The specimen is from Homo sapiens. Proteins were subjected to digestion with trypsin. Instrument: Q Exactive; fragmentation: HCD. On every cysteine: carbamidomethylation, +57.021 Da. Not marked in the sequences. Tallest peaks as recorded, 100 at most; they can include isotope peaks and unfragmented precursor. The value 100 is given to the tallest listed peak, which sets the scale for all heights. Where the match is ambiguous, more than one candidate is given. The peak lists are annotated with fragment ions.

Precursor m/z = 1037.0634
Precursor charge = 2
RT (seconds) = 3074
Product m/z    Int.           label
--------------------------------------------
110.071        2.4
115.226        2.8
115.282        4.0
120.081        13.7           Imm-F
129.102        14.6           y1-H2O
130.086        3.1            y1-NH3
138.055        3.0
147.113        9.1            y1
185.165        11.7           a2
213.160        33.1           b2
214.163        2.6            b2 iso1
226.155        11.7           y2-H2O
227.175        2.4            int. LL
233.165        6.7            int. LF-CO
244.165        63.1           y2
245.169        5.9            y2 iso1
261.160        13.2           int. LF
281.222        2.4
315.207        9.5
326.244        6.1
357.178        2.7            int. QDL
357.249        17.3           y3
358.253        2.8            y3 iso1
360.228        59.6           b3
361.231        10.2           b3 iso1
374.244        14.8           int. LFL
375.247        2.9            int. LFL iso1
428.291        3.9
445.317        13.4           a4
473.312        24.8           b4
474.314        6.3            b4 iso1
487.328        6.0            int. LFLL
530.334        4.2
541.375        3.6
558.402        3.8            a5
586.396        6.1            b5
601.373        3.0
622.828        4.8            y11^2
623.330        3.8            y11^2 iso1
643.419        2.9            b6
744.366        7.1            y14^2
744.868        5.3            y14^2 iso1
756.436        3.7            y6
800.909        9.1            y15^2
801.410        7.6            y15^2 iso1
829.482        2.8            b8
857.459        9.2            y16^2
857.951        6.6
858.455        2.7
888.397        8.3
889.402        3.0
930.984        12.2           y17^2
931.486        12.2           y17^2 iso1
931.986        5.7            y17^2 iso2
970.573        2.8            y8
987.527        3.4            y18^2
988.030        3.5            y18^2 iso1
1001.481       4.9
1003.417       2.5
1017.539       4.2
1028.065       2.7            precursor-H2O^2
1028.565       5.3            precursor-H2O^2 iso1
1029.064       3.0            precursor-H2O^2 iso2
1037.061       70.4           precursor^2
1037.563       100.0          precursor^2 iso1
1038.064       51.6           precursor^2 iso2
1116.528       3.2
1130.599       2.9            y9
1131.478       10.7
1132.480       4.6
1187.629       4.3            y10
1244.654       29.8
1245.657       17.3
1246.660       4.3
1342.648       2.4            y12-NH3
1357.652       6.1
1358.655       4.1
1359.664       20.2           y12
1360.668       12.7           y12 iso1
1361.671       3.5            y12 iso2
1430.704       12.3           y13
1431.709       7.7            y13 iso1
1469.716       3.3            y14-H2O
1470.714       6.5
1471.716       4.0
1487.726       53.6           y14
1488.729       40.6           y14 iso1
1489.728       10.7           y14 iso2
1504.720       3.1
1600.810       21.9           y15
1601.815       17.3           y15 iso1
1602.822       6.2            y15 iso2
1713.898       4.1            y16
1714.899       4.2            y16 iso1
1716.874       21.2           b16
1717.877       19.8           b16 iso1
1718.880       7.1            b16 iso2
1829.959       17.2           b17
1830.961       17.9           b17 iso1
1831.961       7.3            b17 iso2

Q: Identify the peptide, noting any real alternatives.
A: VLFLLGADGGCITRQDLPK
Certainty: very high

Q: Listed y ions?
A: y1, y2, y3, y6, y8, y9, y10, y11, y12, y13, y14, y15, y16, y17 and y18.

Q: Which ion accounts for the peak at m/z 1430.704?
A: m/z 1430.704, ion y13, the last 13 residues (ADGGCITRQDLPK), charge 1+.

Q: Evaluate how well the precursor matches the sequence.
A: The deviation from the calculated m/z of 1037.0617 is +1.6 ppm.

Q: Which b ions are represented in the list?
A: b2, b3, b4, b5, b6, b8, b16 and b17.